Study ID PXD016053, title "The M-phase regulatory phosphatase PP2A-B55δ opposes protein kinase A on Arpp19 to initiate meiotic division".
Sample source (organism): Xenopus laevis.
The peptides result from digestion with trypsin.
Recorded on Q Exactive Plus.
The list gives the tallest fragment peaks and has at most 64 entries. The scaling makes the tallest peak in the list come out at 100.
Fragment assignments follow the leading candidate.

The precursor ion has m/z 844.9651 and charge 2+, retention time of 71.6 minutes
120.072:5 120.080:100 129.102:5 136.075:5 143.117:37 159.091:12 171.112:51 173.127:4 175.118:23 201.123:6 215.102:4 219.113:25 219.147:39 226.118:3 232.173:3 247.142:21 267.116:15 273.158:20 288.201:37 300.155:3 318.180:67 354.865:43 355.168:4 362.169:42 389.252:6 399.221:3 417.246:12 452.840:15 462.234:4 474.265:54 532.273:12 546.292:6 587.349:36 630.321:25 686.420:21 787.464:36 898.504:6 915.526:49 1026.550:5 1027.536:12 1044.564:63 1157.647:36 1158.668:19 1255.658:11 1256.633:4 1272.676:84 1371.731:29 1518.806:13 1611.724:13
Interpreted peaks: 120.080 is immonium F; 143.117 is a2; 171.112 is b2; 173.127 is internal TV-CO; 175.118 is y1; 201.123 is internal TV; 215.102 is internal VD; 219.147 is internal VF-CO; 247.142 is internal VF; 288.201 is y2; 300.155 is internal IGE; 318.180 is b3; 362.169 is internal FVD; 389.252 is a4; 399.221 is internal VIGE; 417.246 is b4; 474.265 is y4; 532.273 is b5; 587.349 is y5; 686.420 is y6; 787.464 is y7; 915.526 is y8; 1026.550 is y9-H2O; 1027.536 is y9-NH3; 1044.564 is y9; 1157.647 is y10; 1255.658 is b12-NH3; 1272.676 is b12; 1371.731 is y12; 1518.806 is y13
Sequence: AVFVDLEQTVIGEIR
Posterior probability: 0.99
Formula: C76H125N19O24; Precursor mass error: +0.7 ppm; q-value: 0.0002; Observed mass: 1687.916 Da